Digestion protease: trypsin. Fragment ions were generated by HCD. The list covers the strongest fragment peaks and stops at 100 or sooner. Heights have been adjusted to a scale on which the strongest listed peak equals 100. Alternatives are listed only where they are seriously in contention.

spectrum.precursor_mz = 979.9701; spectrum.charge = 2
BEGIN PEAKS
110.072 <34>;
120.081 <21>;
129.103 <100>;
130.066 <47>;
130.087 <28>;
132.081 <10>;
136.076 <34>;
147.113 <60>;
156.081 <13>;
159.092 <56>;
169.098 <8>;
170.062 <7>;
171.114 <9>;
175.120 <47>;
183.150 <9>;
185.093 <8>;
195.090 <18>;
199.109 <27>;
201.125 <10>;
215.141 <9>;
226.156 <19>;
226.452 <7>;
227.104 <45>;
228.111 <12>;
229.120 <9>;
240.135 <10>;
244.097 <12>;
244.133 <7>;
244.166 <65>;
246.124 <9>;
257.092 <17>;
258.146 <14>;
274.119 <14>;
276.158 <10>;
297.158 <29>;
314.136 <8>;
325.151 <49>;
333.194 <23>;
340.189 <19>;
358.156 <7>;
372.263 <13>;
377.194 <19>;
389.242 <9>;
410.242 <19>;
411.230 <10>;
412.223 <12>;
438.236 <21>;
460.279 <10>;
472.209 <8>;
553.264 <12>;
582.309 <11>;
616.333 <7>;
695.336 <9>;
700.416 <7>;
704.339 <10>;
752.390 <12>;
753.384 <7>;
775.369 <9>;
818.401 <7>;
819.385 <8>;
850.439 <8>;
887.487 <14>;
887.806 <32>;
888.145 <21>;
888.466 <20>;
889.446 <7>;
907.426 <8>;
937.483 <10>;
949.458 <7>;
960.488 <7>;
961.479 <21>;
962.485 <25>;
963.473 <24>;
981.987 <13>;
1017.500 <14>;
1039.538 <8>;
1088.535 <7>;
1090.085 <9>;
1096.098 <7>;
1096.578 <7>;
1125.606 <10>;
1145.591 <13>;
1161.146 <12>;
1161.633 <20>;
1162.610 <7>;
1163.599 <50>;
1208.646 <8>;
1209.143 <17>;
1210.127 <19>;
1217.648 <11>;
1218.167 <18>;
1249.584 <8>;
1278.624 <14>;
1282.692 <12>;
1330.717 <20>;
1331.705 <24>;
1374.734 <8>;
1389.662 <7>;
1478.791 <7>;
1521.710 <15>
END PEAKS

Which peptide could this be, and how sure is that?
[Gln->pyro-Glu]-QNVIDQDPEGKYEALEK
Probability correct: 99%
Could also be: none close

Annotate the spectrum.
147.11 (y1); 276.16 (y2); 389.24 (y3); 460.28 (y4); 752.39 (y6); 1163.60 (y10); 582.31 (y10++); 1278.62 (y11); 1521.71 (y13); 325.15 (b3); 438.24 (b4); 553.26 (b5); 129.10 (y1-H2O); 130.09 (y1-NH3); 258.15 (y2-H2O); 1145.59 (y10-H2O); 1389.66 (y12-NH3); 695.34 (y12-NH3++); 297.16 (a3); 410.24 (a4); 412.22 (internal-PEGK); 472.21 (internal-IDQD); 136.08 (immonium Y)

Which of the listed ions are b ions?
b3, b4 and b5.